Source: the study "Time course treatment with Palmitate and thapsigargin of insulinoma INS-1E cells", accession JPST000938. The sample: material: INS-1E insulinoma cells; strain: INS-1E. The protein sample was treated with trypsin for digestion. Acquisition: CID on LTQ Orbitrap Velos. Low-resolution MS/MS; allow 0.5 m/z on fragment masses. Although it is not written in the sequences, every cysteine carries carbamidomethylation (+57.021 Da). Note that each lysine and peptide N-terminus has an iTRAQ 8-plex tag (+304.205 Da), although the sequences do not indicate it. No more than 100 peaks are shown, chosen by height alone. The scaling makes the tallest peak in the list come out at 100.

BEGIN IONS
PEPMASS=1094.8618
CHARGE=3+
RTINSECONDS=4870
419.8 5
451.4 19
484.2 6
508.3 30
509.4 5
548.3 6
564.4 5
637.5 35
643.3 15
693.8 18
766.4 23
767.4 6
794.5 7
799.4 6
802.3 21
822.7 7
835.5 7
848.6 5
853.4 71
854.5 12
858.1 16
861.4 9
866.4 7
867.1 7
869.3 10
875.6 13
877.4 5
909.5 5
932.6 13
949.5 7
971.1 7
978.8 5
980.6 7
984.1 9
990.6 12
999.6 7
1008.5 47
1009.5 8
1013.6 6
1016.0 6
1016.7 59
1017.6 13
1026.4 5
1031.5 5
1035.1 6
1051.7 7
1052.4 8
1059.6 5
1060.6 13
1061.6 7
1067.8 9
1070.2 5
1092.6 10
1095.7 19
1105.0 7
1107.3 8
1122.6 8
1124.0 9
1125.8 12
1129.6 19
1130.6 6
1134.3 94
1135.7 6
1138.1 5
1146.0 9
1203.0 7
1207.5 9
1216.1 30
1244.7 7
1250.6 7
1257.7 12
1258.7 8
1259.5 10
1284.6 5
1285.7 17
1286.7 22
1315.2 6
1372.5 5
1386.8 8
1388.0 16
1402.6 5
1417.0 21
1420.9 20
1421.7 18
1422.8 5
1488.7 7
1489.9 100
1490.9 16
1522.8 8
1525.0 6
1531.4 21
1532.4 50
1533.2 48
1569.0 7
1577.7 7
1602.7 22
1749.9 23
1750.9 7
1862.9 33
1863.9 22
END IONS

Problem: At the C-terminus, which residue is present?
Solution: Lysine (K).

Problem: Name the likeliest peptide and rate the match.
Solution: NENCSVNYTTDFIYQLYSEEGK, 99%

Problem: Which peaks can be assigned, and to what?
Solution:
451.4 → y1
508.3 → y2
509.4 → y2 isotope
548.3 → b2
637.5 → y3
643.3 → b8++
693.8 → b9++
766.4 → y4
767.4 → y4 isotope
802.3 → b11++
835.5 → y5-H2O
853.4 → y5
854.5 → y5 isotope
866.4 → b12-H2O++
875.6 → b12++
909.5 → b5
980.6 → a6
990.6 → y14-H2O++ or b6-H2O
1008.5 → b6
1009.5 → b6 isotope
1013.6 → b14++
1016.7 → y6
1017.6 → y6 isotope
1122.6 → b7
1129.6 → y7
1130.6 → y7 isotope
1134.3 → b16++
1138.1 → y16++
1257.7 → y8
1258.7 → y8 isotope
1259.5 → b18++
1285.7 → b8
1386.8 → b9
1388.0 → b20++
1417.0 → b21++
1420.9 → y9
1421.7 → y9 isotope
1602.7 → b11
1749.9 → b12
1750.9 → b12 isotope
1862.9 → b13
1863.9 → b13 isotope

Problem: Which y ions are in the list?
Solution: y1, y2, y3, y4, y5, y6, y7, y8, y9 and y16.

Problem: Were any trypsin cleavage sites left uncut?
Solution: The peptide contains none.